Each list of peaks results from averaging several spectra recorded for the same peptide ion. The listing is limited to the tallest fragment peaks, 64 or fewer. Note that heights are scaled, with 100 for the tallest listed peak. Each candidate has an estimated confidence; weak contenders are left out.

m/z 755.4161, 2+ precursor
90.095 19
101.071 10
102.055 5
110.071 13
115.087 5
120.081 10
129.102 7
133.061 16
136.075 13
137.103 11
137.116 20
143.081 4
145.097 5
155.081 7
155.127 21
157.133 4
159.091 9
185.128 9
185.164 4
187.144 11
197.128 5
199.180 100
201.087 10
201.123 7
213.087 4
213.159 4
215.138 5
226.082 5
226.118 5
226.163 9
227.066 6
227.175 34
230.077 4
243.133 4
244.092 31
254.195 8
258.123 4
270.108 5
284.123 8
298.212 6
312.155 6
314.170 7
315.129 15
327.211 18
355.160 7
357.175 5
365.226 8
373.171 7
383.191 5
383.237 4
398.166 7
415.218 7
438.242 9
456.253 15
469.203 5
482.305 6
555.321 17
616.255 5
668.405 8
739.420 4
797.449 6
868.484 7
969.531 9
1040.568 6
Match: LIDQATAEIVETAK[Label:13C(6)15N(2)] - secure
Modifications: a heavy SILAC label on K14 | Protein's organism: Escherichia coli | Residues the ladder does not order: D3-Q4
Identified fragments:
199.180: a2
227.175: b2
155.127: y1
137.116: y1-H2O
327.211: y3
555.321: y5
456.253: y4
315.129: int DQA
101.071: immonium Q
226.163: y2
438.242: y4-H2O
969.531: y9
668.405: y6
314.170: int AEI
373.171: int ATAE
868.484: y8
415.218: int TAEI
797.449: y7
1040.568: y10
102.055: immonium E
357.175: int IDQ

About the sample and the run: Sample organism: Escherichia coli. The method of fragmentation was HCD.